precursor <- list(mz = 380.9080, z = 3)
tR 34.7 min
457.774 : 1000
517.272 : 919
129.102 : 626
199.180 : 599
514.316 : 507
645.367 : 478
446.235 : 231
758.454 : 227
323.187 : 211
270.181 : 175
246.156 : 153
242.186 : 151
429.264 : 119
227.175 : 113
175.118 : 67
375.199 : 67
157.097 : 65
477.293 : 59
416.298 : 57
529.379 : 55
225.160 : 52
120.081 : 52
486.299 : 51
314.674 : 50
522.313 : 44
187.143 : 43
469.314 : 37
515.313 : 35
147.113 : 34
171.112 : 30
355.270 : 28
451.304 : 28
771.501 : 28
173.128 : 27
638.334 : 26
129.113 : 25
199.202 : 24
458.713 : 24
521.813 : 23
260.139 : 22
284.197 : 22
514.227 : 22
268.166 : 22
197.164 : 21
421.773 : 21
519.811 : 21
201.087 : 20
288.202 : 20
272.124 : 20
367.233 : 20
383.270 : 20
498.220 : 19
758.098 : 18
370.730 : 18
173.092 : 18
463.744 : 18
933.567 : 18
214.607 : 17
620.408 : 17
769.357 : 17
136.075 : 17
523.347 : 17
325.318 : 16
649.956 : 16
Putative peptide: LLGVLKAAEAR
Estimated probability: 99%
Calculated monoisotopic mass: 1139.7026 Da
Mass error: -0.4 ppm
Order not fixed by the main ion series: none
Fragment assignments: 457.774 y9(2+); 517.272 y5; 129.102 internal GV-CO; 199.180 a2; 514.316 y10(2+); 645.367 y6; 446.235 y4; 758.454 y7; 323.187 y6(2+); 270.181 internal LGV; 246.156 y2; 242.186 internal LK; 429.264 y8(2+); 227.175 b2; 175.118 y1; 375.199 y3; 157.097 internal GV; 314.674 y6-NH3(2+); 171.112 internal LG; 129.113 immonium R; 284.197 b3; 201.087 internal AE; 272.124 internal AAE; 173.092 internal AE-CO

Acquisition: The sample: run type: standard. MS/MS fragmentation: HCD. Origin: chemical peptide synthesis.